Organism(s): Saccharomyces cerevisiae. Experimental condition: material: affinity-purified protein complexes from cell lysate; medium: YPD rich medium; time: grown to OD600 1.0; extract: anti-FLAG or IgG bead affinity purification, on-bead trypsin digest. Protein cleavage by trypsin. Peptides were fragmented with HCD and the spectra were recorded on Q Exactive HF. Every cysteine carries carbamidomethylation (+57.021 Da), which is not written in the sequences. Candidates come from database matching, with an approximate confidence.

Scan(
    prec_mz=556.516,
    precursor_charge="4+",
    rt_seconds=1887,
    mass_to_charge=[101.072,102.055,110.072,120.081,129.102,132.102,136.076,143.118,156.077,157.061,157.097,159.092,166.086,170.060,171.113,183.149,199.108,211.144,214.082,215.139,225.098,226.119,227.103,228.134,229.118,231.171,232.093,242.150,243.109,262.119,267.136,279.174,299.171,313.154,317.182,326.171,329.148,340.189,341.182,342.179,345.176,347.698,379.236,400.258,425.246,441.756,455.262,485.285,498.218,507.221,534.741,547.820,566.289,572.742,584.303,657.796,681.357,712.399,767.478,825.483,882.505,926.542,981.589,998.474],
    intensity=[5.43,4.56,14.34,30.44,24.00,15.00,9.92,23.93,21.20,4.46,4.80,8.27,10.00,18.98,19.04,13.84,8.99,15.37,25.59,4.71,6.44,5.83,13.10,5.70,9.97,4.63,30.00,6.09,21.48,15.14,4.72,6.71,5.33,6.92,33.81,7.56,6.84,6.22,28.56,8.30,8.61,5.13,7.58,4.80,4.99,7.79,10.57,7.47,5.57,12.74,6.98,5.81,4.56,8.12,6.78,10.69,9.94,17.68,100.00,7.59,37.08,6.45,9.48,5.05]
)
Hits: {"KEIEEHCSMLGLDPEIVSH": "99%"}
Mods: only the fixed ones; Molecular formula: C94H151N25O33S2; Theoretical neutral mass: 2222.0348 Da; Explained intensity: 23%; Organism: Saccharomyces cerevisiae; Observed mass: 2222.035 Da; Peptide ends: one end was not made by the enzyme
Ions assigned:
y6(2+): 341.182
y2: 243.109
y1: 156.077
imm. H: 110.072
b8(2+): 507.221
b11(2+): 657.796
y4: 455.262
y6: 681.357
y3: 342.179
b9(2+): 572.742
internal-LDP: 326.171
y5: 584.303
y2-18: 225.098
internal-PEI: 340.189
y4(2+): 228.134
b8-18(2+): 498.218
y5-18: 566.289
imm. E: 102.055